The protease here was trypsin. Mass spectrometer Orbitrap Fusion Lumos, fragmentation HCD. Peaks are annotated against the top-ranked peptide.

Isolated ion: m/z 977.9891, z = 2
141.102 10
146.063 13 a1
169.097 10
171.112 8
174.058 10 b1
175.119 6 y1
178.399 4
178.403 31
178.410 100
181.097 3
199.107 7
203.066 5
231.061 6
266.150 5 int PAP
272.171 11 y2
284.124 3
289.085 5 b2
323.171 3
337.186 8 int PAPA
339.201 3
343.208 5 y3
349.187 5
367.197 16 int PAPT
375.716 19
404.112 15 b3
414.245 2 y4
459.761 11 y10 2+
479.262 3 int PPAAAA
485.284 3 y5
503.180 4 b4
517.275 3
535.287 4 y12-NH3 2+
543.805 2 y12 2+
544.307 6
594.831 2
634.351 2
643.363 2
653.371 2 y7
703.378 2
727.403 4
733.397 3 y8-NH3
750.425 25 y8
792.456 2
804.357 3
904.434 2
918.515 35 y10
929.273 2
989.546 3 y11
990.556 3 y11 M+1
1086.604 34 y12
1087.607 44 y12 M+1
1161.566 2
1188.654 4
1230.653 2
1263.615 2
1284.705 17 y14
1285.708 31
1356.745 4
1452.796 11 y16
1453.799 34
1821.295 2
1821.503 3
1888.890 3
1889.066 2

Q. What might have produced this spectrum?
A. [+42.0106]-MDDVPAPTPAPAPPAAAAPR (confidence 0.99)

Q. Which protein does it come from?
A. Flt3-interacting zinc finger protein 1 (FIZ1, Q96SL8), residues 1 to 20.

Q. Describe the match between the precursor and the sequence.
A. The m/z should be 977.9882 in theory, so the error is +0.9 ppm.